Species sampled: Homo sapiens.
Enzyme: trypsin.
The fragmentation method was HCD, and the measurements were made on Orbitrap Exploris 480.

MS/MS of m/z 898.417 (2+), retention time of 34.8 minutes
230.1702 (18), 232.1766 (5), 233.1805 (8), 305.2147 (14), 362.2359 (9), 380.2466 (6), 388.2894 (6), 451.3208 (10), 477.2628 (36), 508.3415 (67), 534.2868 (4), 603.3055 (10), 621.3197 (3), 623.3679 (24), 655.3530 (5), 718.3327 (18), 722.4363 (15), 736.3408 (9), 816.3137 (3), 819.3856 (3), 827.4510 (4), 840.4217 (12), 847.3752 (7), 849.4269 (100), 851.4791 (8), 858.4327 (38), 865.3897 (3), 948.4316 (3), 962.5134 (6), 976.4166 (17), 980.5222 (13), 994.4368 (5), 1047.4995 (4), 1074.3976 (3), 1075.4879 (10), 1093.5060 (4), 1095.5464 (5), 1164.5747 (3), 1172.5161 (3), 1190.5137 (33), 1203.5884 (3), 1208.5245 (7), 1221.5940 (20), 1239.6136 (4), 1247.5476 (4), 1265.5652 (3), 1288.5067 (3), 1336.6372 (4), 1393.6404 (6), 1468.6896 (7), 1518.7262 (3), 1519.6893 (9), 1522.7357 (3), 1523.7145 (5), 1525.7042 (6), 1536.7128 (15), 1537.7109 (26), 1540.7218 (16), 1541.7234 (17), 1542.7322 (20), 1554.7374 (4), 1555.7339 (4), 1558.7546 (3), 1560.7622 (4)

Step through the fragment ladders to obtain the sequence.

The precursor ion (m/z 898.417, charge 2+) has a neutral mass of 1794.819 Da.

y series, read from the C-terminus, starting from water plus a proton (19.018):
y1 451.3208: +432.3030 = K(+304.21)
y2 508.3415: +57.0207 = G
y3 623.3679: +115.0264 = D
y4 722.4363: +99.0684 = V
y5 851.4791: +129.0428 = E
y6 980.5222: +129.0431 = E
y7 1095.5464: +115.0242 = D
The whole peptide (MH+) lies 700.28 above the last y ion, matching a gap (residues unknown)

b ions in order from the N-terminus, measured from a proton (1.007):
b1 362.2359: +361.2286 = G with the terminal +304.21
b2 477.2628: +115.0269 = D
b3 534.2868: +57.0240 = G
b ion 816.3137: +282.0269 = a gap (residues unknown)
b ion 1074.3976: +258.0839 = maybe E + E

b 534.2868 plus y 1095.5464 differs from the neutral mass plus two protons by 167.00 = S(+79.97)

This spectrum was matched to [TMTpro]-GDGS[Phospho]DEEVDGK[TMTpro], which has a computed mass of 1794.817 Da.

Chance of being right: 99%
Explained peaks:
- precursor-H3PO4++, 849.4269
- y2, 508.3415
- b2, 477.2628
- b9-H3PO4, 1190.5137
- y3, 623.3679
- y9-H3PO4, 1221.5940
- b5-H3PO4, 718.3327
- b7-H3PO4, 976.4166
- y4, 722.4363
- whole tag, 305.2147
- y6, 980.5222
- b4-H3PO4, 603.3055
- b8-H3PO4, 1075.4879
- y1, 451.3208
- b1, 362.2359
- y5, 851.4791
- b6-H3PO4, 847.3752
- y6-H2O, 962.5134
- y7, 1095.5464
- b3, 534.2868
- y8-H3PO4, 1164.5747
- b5, 816.3137
- b7, 1074.3976